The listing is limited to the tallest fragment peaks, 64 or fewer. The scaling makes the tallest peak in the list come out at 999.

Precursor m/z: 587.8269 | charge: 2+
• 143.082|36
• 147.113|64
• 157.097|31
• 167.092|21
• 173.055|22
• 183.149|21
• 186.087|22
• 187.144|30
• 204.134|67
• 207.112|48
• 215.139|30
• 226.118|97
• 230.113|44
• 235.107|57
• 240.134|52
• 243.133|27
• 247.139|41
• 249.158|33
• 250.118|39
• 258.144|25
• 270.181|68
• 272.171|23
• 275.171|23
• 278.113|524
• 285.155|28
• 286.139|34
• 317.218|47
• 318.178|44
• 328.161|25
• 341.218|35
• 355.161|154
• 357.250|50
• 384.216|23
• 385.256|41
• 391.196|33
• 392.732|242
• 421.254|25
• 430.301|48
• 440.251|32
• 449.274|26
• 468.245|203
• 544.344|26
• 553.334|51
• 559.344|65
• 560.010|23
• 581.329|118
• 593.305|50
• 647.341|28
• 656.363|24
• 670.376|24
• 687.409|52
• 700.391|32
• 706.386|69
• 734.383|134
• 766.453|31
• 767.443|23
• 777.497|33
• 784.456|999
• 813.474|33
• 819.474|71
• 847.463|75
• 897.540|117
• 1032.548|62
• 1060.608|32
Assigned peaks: 147.11 y1 +K | 204.13 y2 +G | 317.22 y3 +L | 430.30 y4 +L | 559.34 y5 +E | 687.41 y6 +Q | 784.46 y7 +P | 392.73 y7^2 | 897.54 y8 +L | 449.27 y8^2 | 1060.61 y9 +Y | 278.11 b2 +[+43.0058]-AY | 391.20 b3 +L | 670.38 y6-NH3 | 384.22 y7-NH3^2 | 250.12 a2 | 215.14 internal-EL-CO | 226.12 internal-PQ | 243.13 internal-EL | 355.16 internal-PQE | 468.25 internal-LPQE | 581.33 internal-PQELL
Proposed peptide: [+43.0058]-AYLPQELLGK (0.99)
Molecular formula: C54H87N13O16 | Monoisotopic mass: 1173.6394 Da | Explained intensity: 64% | Protein: Small ribosomal subunit protein mS29 (DAP3, P51398) | Taxon: Homo sapiens | Neutral mass: 1173.639 Da | Order taken from the database: none

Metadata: The sample comes from Homo sapiens. Sample conditions: strain: NB4; material: cells; medium: RPMI-1640; method: label-free nanoLC-MS/MS, Q Exactive, Top10 HCD. The digesting enzyme was trypsin. Tandem mass spectra were obtained by HCD.